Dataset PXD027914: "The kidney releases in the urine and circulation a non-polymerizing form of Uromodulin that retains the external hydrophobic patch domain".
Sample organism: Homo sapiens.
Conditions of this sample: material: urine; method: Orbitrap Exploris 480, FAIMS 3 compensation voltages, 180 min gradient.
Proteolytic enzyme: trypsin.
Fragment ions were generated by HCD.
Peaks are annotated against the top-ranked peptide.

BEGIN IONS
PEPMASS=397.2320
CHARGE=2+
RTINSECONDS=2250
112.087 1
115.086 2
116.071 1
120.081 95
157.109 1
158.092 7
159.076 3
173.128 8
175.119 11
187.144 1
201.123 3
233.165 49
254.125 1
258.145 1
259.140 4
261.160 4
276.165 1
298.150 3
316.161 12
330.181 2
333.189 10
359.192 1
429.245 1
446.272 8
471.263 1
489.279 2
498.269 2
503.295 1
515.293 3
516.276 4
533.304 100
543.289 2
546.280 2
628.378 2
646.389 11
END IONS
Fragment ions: 112.087 is imm R-17, 120.081 is imm F, 157.109 is y1-18, 158.092 is y1-17, 159.076 is internal GT, 173.128 is internal IS-28, 175.119 is y1, 201.123 is internal IS, 233.165 is a2, 258.145 is internal SIG, 259.140 is y2-17, 261.160 is b2, 276.165 is y2, 316.161 is y3-17, 330.181 is b3-18, 333.189 is y3, 359.192 is internal SIGT, 429.245 is y4-17, 446.272 is y4, 515.293 is y5-18, 516.276 is y5-17, 533.304 is y5, 628.378 is y6-18, 646.389 is y6
Best match: FISIGTR 0.99
Calculated mass: 792.4494 Da; Share of listed intensity explained: 95%; Cleavages seen: 6 of 6; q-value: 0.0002; Protein match: FRAS1-related extracellular matrix protein 2 (FREM2, Q5SZK8); Location: 1802-1808; Species: Homo sapiens; Observed mass: 792.449 Da; Termini: one end was not made by the enzyme; Residues the ladder does not order: none